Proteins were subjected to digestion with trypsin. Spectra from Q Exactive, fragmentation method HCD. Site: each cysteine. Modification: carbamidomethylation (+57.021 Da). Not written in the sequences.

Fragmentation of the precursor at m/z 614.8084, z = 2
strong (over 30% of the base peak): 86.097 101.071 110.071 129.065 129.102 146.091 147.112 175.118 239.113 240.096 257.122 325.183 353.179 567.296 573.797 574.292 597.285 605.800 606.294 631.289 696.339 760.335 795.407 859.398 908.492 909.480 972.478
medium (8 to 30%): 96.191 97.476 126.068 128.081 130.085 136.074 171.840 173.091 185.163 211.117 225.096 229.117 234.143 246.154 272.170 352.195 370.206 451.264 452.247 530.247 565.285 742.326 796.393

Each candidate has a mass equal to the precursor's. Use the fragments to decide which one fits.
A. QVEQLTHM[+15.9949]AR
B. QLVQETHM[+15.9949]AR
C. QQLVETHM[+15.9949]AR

C, which is QQLVETHM[+15.9949]AR.

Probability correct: 0.99
Fragment matches: 86.097 [imm L/I]; 101.071 [a1]; 110.071 [imm H]; 175.118 [y1]; 229.117 [int VE]; 239.113 [b2-H2O]; 240.096 [b2-NH3]; 246.154 [y2]; 257.122 [b2]; 352.195 [b3-H2O]; 353.179 [b3-NH3]; 370.206 [b3]; 451.264 [b4-H2O]; 452.247 [b4-NH3]; 530.247 [y4]; 567.296 [y5-CH4SO]; 605.800 [precursor-H2O^2]; 606.294 [precursor-NH3^2]; 631.289 [y5]; 696.339 [y6-CH4SO]; 742.326 [y6-H2O]; 760.335 [y6]; 795.407 [y7-CH4SO]; 859.398 [y7]; 908.492 [y8-CH4SO]; 972.478 [y8]